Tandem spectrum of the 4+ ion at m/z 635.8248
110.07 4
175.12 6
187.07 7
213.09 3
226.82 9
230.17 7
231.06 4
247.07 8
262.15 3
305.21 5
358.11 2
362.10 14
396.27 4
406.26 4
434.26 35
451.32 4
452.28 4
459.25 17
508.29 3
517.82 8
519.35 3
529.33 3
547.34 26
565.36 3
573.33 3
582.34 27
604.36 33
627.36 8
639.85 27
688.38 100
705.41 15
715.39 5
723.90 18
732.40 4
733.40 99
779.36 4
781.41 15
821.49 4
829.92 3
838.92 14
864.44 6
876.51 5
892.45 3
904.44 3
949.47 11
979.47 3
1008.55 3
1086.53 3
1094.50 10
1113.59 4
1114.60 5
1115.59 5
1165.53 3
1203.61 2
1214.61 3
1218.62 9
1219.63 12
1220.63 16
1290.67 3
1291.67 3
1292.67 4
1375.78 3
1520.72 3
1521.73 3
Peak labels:
688.38 y(9)^2
733.40 b(4)
434.26 b(1)
604.36 b(3)
639.85 y(8)^2
582.34 y(7)^2
547.34 b(2)
723.90 y(10)^2
459.25 y(9)^3
781.41 y(11)^2
705.41 a(4)
838.92 y(12)^2
362.10 int MDD
1094.50 b(7)
247.07 int MD
517.82 y(6)^2
187.07 int GE
864.44 b(5)
175.12 y(1)
305.21 cleaved tag
715.39 b(4)-H2O
396.27 y(4)^2
452.28 y(5)-NH3^2
406.26 a(1)
231.06 int DD
529.33 b(2)-H2O
213.09 int PD
904.44 y(13)^2
829.92 y(12)-H2O^2
979.47 b(6)
519.35 a(2)
573.33 y(7)-H2O^2
1165.53 b(8)
Sequences that fit:
#1 (+304.21)-ELGEMDDAPDENEALK(+304.21)R - almost certain
Mods: a TMTpro tag on the N-terminus and a TMTpro tag on K16
Molecular formula: C94[13C]14H176N24[15N]4O39S
Theoretical neutral mass: 2539.2721 Da
Mass error: -0.8 ppm
Backbone bonds with an ion: 13 of 16
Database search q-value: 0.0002
Another precursor seems to contribute: (+304.21)-FLQQHGITPNYER (3+, m/z 636.34): b(2) 565.36, y(6) 779.36, b(4) 821.49, y(7) 892.45, y(8) 949.47, y(9) 1086.53

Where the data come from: Enzyme used for proteolysis: trypsin. Acquisition instrument: Orbitrap Fusion Lumos.